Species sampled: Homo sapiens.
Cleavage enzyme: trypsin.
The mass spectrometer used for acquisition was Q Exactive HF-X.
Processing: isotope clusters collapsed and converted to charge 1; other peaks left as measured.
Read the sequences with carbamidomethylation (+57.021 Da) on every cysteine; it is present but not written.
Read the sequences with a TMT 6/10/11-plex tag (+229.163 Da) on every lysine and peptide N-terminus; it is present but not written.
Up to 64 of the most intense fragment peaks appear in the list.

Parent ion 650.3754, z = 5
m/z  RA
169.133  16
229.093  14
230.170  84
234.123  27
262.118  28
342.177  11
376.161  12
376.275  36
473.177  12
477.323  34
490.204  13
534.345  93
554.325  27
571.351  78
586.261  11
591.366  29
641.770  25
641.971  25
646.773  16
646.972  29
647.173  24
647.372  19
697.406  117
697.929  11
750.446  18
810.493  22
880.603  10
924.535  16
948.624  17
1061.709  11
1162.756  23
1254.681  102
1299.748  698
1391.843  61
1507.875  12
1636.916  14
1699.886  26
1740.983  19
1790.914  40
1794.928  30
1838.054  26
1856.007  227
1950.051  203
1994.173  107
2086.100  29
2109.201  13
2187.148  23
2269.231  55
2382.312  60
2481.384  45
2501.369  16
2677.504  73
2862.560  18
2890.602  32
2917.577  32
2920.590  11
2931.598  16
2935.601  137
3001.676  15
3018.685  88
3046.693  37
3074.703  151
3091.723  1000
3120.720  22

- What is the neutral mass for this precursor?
  Mass (neutral) 3246.841 Da, computed as (m/z − 1.00728) × 5.

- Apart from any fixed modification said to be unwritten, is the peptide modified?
  Modifications to report: none.

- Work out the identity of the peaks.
  230.170 tag ion, 376.275 y1, 477.323 y2, 554.325 b3-NH3, 571.351 b3, 591.366 y3, 646.773 p-H2O^5+, 646.972 p-NH3^5+, 647.173 p-NH3^5+ M+1, 647.372 p-NH3^5+ M+2, 750.446 b5-NH3, 948.624 y4, 1061.709 y5, 1162.756 y6, 1254.681 b9, 1507.875 y9, 1636.916 y10, 1740.983 b11, 1856.007 b12, 1994.173 y11, 2086.100 b14, 2109.201 y12, 2187.148 b15, 2269.231 y13, 2382.312 y14, 2481.384 y15, 2677.504 y17, 2890.602 y19

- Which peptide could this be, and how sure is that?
  QGRPVVICDKEDTETIKNTK, 99%

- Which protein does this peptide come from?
  Glutamine--fructose-6-phosphate aminotransferase [isomerizing] 1 (GFPT1, Q06210), residues 631 to 650.